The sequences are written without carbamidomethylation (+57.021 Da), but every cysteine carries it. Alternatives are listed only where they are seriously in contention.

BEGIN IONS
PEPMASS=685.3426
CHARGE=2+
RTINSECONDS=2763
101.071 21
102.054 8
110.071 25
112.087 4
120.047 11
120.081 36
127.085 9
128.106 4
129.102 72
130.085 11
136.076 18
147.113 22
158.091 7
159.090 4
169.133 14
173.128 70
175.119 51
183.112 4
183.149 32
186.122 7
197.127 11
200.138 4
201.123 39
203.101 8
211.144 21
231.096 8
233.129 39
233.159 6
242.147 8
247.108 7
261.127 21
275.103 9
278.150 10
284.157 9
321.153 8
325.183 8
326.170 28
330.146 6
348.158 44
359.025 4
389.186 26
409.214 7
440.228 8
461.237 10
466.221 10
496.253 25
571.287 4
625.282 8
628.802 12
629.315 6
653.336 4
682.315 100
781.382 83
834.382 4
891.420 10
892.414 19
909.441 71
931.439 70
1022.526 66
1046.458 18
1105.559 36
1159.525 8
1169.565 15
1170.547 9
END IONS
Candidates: {"TVM[Oxidation]LQVGESAYR": "confident, 99%"}
Modified residues: oxidation on M3; Molecular formula: C58H96N16O20S; Mass error: -0.1 ppm; Explained intensity: 58%; Backbone bonds with an ion: 7 of 11; Source protein: EF-hand domain-containing protein (DPMN_031890, A0A9D4RIF1); Residues: 355-366; Measured neutral mass: 1368.671 Da; Order not fixed by the main ion series: T1-V2, G7-E8, S9-Y11
Assigned peaks:
y6	682.32
y7	781.38
y8	909.44
a2	173.13
y9	1022.53
y1	175.12
b3	348.16
b2	201.12
M[Oxidation]L-CO internal	233.13
y10-CH4SO	1105.56
M[Oxidation]LQ internal	389.19
y4	496.25
immonium Q	101.07
M[Oxidation]L internal	261.13
y8-NH3	892.41
immonium Y	136.08
y10	1169.57
immonium E	102.05
y2-NH3	321.15
LQ internal	242.15
y1-NH3	158.09
b3-H2O	330.15
b2-H2O	183.11
immonium R-NH3	112.09
b5-H2O	571.29

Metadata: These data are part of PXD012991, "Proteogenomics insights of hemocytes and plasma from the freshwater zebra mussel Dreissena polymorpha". The sample is from Dreissena polymorpha. The enzyme used for digestion was trypsin. Source instrument: Q Exactive.